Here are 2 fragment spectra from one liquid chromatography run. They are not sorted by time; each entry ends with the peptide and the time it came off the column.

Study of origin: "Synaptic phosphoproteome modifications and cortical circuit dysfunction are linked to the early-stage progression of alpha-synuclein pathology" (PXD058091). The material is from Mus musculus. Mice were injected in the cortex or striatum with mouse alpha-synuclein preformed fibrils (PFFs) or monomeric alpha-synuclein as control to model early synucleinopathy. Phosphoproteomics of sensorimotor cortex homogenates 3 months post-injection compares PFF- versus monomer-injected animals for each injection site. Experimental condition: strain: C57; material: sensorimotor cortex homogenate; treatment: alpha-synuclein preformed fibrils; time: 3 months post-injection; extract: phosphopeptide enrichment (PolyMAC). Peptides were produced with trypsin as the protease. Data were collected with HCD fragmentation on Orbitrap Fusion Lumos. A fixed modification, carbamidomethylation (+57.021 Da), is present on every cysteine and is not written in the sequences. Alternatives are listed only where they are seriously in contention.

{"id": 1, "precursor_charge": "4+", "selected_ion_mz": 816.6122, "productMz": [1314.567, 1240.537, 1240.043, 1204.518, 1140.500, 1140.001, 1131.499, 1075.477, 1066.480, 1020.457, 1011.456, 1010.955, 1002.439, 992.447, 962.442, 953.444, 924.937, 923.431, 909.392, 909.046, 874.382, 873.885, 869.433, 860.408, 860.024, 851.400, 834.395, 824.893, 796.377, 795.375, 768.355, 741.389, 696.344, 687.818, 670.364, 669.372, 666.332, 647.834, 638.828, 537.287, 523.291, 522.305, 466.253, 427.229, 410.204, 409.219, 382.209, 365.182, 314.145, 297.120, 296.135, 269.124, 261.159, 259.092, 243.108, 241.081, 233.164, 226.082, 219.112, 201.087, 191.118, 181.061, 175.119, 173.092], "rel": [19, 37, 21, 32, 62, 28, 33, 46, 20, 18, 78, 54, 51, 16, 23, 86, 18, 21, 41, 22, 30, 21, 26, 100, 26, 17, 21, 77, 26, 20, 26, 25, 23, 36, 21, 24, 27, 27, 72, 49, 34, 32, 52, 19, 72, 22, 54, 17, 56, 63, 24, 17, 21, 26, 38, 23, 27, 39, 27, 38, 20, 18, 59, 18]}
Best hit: QNALLFAEEEDGEAGAEDKRS(+79.97)QEEAPGHR [0.99]
Peak identities:
  173.092 internal-AE-CO
  175.119 y1
  191.118 internal-FA-CO
  201.087 internal-AE
  219.112 internal-FA
  226.082 b2-NH3
  233.164 internal-LF-CO
  241.081 internal-EE-H2O
  243.108 b2
  259.092 internal-EE
  261.159 internal-LF
  296.135 b3-H2O
  297.120 b3-NH3
  314.145 b3
  409.219 b4-H2O
  410.204 b4-NH3
  427.229 b4
  466.253 y4
  522.305 b5-H2O
  523.291 b5-NH3
  537.287 y5
  638.828 y11-H3PO4 2+
  666.332 y6
  669.372 b6-H2O
  687.818 y11 2+
  696.344 y12-H3PO4 2+
  741.389 b7-NH3
  795.375 y7
  796.377 y14-H3PO4 2+
  824.893 y15-H3PO4 2+
  860.408 y16-H3PO4 2+
  873.885 y15 2+
  874.382 y15 2+ M+1
  909.392 y16 2+
  923.431 y8
  924.937 y17-H3PO4 2+
  953.444 y18-H3PO4 2+
  992.447 y9-H3PO4
  1002.439 y18 2+
  1010.955 y19-H3PO4 2+
  1011.456 y19-H3PO4 2+ M+1
  1075.477 y20-H3PO4 2+
  1140.001 y21-H3PO4 2+
  1140.500 y21-H3PO4 2+ M+1
  1204.518 y22-H3PO4 2+
  1240.043 y23-H3PO4 2+
  1240.537 y23-H3PO4 2+ M+1
RT (min): 47.7

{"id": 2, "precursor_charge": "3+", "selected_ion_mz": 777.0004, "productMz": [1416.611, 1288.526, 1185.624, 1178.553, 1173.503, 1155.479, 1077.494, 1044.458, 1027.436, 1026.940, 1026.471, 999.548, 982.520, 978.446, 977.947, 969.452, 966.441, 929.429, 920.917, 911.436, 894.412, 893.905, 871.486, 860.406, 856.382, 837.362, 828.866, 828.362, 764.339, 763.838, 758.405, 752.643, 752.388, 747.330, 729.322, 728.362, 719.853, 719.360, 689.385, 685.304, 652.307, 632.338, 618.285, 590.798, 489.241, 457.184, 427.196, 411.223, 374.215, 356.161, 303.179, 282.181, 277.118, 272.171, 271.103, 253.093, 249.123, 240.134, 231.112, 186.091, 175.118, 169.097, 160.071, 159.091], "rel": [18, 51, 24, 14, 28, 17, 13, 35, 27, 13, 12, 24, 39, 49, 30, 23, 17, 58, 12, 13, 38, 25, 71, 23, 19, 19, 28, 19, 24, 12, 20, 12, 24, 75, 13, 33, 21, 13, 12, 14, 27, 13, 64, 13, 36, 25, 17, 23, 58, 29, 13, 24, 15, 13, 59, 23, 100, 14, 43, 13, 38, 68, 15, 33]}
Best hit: EFPALEQKDEDS(+79.97)LEEDAQR [0.99]
Peak identities:
  169.097 internal-PA
  175.118 y1
  249.123 a2
  277.118 b2
  282.181 internal-PAL
  303.179 y2
  356.161 b3-H2O
  374.215 y3
  411.223 internal-PALE
  427.196 b4-H2O
  489.241 y4
  618.285 y5
  729.322 y6-H2O
  747.330 y6
  837.362 y14-H3PO4 2+
  860.406 y7
  893.905 y15-H3PO4 2+
  894.412 y15-H3PO4 2+ M+1
  929.429 y8-H3PO4
  977.947 y17-H3PO4 2+
  978.446 y17-H3PO4 2+ M+1
  1026.940 y17 2+
  1027.436 y17 2+ M+1
  1044.458 y9-H3PO4
  1173.503 y10-H3PO4
  1288.526 y11-H3PO4
  1416.611 y12-H3PO4
RT (min): 55.8